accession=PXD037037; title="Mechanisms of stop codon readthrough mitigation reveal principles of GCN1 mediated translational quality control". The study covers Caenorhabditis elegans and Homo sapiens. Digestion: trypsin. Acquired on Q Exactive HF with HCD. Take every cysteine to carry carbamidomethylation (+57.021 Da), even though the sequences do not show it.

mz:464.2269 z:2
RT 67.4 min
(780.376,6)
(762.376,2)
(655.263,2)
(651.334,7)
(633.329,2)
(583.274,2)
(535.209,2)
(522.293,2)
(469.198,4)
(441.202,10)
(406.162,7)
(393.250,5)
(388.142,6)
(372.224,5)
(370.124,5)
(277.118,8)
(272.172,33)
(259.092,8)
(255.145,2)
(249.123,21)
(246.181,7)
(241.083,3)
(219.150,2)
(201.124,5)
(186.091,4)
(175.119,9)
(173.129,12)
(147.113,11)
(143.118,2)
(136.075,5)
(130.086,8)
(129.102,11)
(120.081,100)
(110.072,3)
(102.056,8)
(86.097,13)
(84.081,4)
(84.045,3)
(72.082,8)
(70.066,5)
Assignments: 120.08 -> imm(F), 249.12 -> a2, 147.11 -> y1, 129.10 -> y1-H2O, 72.08 -> imm(V), 130.09 -> y1-NH3, 277.12 -> b2, 259.09 -> internal EE, 102.06 -> imm(E), 246.18 -> y2, 651.33 -> y5, 406.16 -> b3, 780.38 -> y6, 393.25 -> y3, 84.08 -> imm(K-NH3), 241.08 -> internal EE-H2O, 84.05 -> imm(E-H2O), 633.33 -> y5-H2O, 522.29 -> y4, 535.21 -> b4
Proposed sequence: FEEEFVK
Match confidence: confident
Other possibilities: n/a
Modified residues: none
Calculated monoisotopic mass: 926.4385 Da
Precursor error: +0.8 ppm
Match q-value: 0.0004
From protein: Cytoplasmic aconitate hydratase (aco-1, Q23500)
Observed mass: 926.439 Da
Order not fixed by the main ion series: none